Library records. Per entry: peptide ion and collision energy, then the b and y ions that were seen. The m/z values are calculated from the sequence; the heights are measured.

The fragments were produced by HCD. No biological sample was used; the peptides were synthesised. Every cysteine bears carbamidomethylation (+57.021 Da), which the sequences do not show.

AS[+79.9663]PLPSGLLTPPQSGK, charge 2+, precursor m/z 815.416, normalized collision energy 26
1181.652 <1.000> (y12)
613.330 <0.640> (y6)
591.330 <0.360> (y12++)
714.378 <0.240> (y7)
449.180 <0.180> (b4)
696.398 <0.170> (y14++)
827.462 <0.130> (y8)
997.568 <0.060> (y10)
1017.502 <0.060> (b10)
940.546 <0.040> (y9)
291.166 <0.030> (y3)
1084.600 <0.030> (y11)
204.134 <0.020> (y2)

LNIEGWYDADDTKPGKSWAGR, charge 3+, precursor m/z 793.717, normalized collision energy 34
858.458 <1.000> (y8)
228.134 <0.800> (b2)
833.895 <0.170> (y15++)
1087.601 <0.160> (y10)
576.289 <0.150> (y5)
955.445 <0.150> (y17++)
694.849 <0.110> (y13++)
752.363 <0.110> (y14++)
761.405 <0.090> (y7)
1019.966 <0.090> (y18++)
1202.628 <0.090> (y11)
341.218 <0.080> (b3)
986.553 <0.080> (y9)
1317.655 <0.080> (y12)
175.119 <0.070> (y1)
489.257 <0.070> (y4)
1503.719 <0.070> (y14)
303.178 <0.060> (y3)
544.304 <0.060> (y10++)
1388.692 <0.060> (y13)
429.733 <0.050> (y8++)
926.934 <0.050> (y16++)
232.140 <0.040> (y2)
601.817 <0.040> (y11++)
1666.782 <0.040> (y15)
659.331 <0.030> (y12++)
470.261 <0.020> (b4)
493.780 <0.020> (y9++)
704.384 <0.020> (y6)
1133.530 <0.020> (y20++)

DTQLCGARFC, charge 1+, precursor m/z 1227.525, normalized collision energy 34
1112.498 <1.000> (y9)
345.140 <0.280> (b3)
902.415 <0.280> (b8)
458.225 <0.230> (b4)
326.117 <0.160> (y2)
1049.483 <0.150> (b9)
610.277 <0.120> (y5)
217.082 <0.100> (b2)
618.255 <0.070> (b5)
883.391 <0.070> (y7)
179.048 <0.060> (y1)
746.314 <0.060> (b7)
770.307 <0.060> (y6)
1011.450 <0.050> (y8)
482.218 <0.040> (y3)
553.255 <0.040> (y4)
675.277 <0.040> (b6)